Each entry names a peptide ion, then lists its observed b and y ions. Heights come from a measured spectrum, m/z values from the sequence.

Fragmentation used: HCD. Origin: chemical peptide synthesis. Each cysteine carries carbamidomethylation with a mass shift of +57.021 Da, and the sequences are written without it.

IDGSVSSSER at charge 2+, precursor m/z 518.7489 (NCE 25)
175.119;3.0 (y1)
229.118;58.0 (b2)
286.140;11.0 (b3)
304.162;2.0 (y2)
332.667;1.0 (y6 2+)
373.172;13.0 (b4)
391.194;6.0 (y3)
404.693;3.0 (y8 2+)
462.207;3.0 (y9 2+)
472.240;10.0 (b5)
478.226;20.0 (y4)
559.272;1.0 (b6)
565.258;100.0 (y5)
664.326;43.0 (y6)
751.358;12.0 (y7)
808.380;95.0 (y8)
923.406;60.0 (y9)

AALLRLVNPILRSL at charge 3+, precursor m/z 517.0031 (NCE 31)
132.102;22.0 (y1)
143.081;26.0 (b2)
256.166;13.0 (b3)
263.179;4.0 (b5 2+)
319.721;4.0 (b6 2+)
349.732;47.0 (y6 2+)
375.235;12.0 (y3)
488.319;90.0 (y4)
525.351;9.0 (b5)
590.880;24.0 (y10 2+)
601.403;25.0 (y5)
638.435;16.0 (b6)
647.422;61.0 (y11 2+)
698.456;78.0 (y6)
703.964;100.0 (y12 2+)
737.503;26.0 (b7)
739.482;23.0 (y13 2+)
812.499;19.0 (y7)
851.546;55.0 (b8)

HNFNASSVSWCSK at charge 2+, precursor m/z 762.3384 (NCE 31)
147.113;12.0 (y1)
234.145;28.0 (y2)
252.109;100.0 (b2)
394.175;59.0 (y3)
399.178;15.0 (b3)
472.715;3.0 (b9 2+)
513.220;12.0 (b4)
580.255;29.0 (y4)
584.258;16.0 (b5)
667.287;53.0 (y5)
671.290;8.0 (b6)
758.322;8.0 (b7)
766.355;13.0 (y6)
853.387;18.0 (y7)
857.390;11.0 (b8)
940.419;27.0 (y8)
944.422;15.0 (b9)
1011.456;21.0 (y9)
1125.499;28.0 (y10)
1130.501;6.0 (b10)
1272.568;37.0 (y11)
1290.532;4.0 (b11)
1377.564;1.0 (b12)
1386.611;27.0 (y12)

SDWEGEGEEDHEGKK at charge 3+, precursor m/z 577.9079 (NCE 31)
147.113;21.0 (y1)
203.066;23.0 (b2)
299.669;2.0 (y5 2+)
332.229;7.0 (y3)
389.146;13.0 (b3)
461.272;5.0 (y4)
514.736;25.0 (y9 2+)
518.188;3.0 (b4)
579.257;11.0 (y10 2+)
598.331;15.0 (y5)
607.768;100.0 (y11 2+)
672.289;47.0 (y12 2+)
713.358;7.0 (y6)
765.329;41.0 (y13 2+)
822.842;8.0 (y14 2+)
842.400;8.0 (y7)
971.443;2.0 (y8)
1028.464;11.0 (y9)
1214.528;8.0 (y11)

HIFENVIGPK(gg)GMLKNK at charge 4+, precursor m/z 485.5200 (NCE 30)
147.113;10.0 (y1)
251.150;17.0 (b2)
261.156;18.0 (y2)
321.156;3.0 (b5 2+)
343.867;3.0 (y8 3+)
362.874;4.0 (y9 3+)
389.251;6.0 (y3)
398.219;13.0 (b3)
400.569;5.0 (y10 3+)
466.771;2.0 (y7 2+)
502.335;4.0 (y4)
515.297;41.0 (y8 2+)
527.261;19.0 (b4)
543.808;100.0 (y9 2+)
598.322;2.0 (b15 3+)
600.350;61.0 (y10 2+)
641.304;68.0 (b5)
649.884;5.0 (y11 2+)
690.397;14.0 (y6)
740.373;41.0 (b6)
932.535;2.0 (y7)
1086.609;2.0 (y9)